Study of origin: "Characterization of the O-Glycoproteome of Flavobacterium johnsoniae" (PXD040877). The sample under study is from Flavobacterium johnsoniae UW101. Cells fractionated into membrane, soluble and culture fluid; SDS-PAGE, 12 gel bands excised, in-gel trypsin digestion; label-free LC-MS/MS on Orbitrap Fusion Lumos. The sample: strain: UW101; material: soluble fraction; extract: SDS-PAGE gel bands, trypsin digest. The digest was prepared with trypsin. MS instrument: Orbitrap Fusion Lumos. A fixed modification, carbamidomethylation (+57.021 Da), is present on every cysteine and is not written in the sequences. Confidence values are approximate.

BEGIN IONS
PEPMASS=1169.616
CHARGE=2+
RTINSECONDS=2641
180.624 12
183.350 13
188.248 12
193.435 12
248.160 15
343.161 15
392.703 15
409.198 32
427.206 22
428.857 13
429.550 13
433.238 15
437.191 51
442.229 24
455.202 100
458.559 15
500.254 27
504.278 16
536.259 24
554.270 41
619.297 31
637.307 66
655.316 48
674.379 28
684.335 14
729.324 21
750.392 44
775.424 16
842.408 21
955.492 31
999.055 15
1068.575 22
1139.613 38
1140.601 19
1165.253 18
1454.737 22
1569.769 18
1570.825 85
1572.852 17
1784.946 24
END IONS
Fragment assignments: y2 = 248.160; a4 = 427.206; y4 = 433.238; b4-H2O = 437.191; b4 = 455.202; y5 = 504.278; b5-H2O = 536.259; b5 = 554.270; b6-H2O = 637.307; b6 = 655.316; y7 = 674.379; b7-H2O = 750.392; y8 = 775.424; y16 = 1570.825; y18 = 1784.946
Leading candidate: [Acetyl]-FGAHVTLPGIDATQLTGLAGQTK (35%)
Neutral mass: 2337.217 Da